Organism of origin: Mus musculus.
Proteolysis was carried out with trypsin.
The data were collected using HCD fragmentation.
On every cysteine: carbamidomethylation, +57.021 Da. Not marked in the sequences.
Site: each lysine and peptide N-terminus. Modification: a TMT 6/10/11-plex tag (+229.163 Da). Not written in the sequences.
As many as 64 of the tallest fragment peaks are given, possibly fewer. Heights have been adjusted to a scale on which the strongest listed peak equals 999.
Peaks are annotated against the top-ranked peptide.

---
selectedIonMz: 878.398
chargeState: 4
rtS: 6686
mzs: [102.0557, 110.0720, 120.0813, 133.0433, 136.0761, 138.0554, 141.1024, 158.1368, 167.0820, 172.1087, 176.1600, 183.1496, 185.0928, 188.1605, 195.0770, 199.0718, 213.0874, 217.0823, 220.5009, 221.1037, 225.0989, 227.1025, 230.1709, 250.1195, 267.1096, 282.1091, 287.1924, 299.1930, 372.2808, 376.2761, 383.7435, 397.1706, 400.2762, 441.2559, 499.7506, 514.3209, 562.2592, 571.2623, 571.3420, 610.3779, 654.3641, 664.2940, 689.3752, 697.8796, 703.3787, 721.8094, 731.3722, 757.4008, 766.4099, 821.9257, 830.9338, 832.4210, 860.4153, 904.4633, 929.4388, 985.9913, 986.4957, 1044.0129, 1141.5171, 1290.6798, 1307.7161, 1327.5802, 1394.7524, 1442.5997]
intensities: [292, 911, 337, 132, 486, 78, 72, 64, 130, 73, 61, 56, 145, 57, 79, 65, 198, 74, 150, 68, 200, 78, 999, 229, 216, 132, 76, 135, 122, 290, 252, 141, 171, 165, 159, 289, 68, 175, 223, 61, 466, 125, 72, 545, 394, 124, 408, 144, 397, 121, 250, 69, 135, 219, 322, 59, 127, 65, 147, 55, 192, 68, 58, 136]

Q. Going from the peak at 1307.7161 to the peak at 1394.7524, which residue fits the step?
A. The match is serine (S): gap 87.0363, residue mass 87.0320.

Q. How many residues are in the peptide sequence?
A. 26 residues.

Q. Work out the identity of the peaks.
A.
  376.2761 y1 +K
  610.3779 y3 +FS
  383.7435 y4^2 +R
  441.2559 y5^2 +D
  1307.7161 y9
  654.3641 y9^2
  1394.7524 y10 +S
  697.8796 y10^2
  766.4099 y11^2 +H
  830.9338 y12^2 +E
  904.4633 y13^2 +F
  985.9913 y14^2 +Y
  287.1924 b1 +G
  400.2762 b2 +L
  514.3209 b3 +N
  571.3420 b4 +G
  731.3722 b5 +C
  860.4153 b6 +E
  757.4008 y11-H2O^2
  821.9257 y12-H2O^2
  929.4388 b7-H3PO4
  1141.5171 b9-H3PO4
  1327.5802 b11-H3PO4
  1442.5997 b12-H3PO4
  372.2808 a2
  703.3787 a5
  832.4210 a6
  167.0820 SP-H2O internal
  185.0928 SP internal
  199.0718 SE-H2O internal
  213.0874 PD internal
  217.0823 SE internal
  225.0989 HS internal
  267.1096 EH internal
  102.0557 immonium E
  110.0720 immonium H
  120.0813 immonium F
  133.0433 immonium C(cam)
  136.0761 immonium Y
  230.1709 cleaved tag
  986.4957 y14^2 iso1

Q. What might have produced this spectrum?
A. GLNGCES[Phospho]PDADDYFEHSPLSEDRFSK, 99%

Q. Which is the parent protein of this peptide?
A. Myocyte-specific enhancer factor 2A (Mef2a, Q60929), residues 92 to 117.

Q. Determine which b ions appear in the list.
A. b1, b2, b3, b4, b5 and b6.

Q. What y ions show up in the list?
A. y1, y3, y4, y5, y9, y10, y11, y12, y13 and y14.

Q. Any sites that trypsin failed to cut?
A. n = 1; after R23.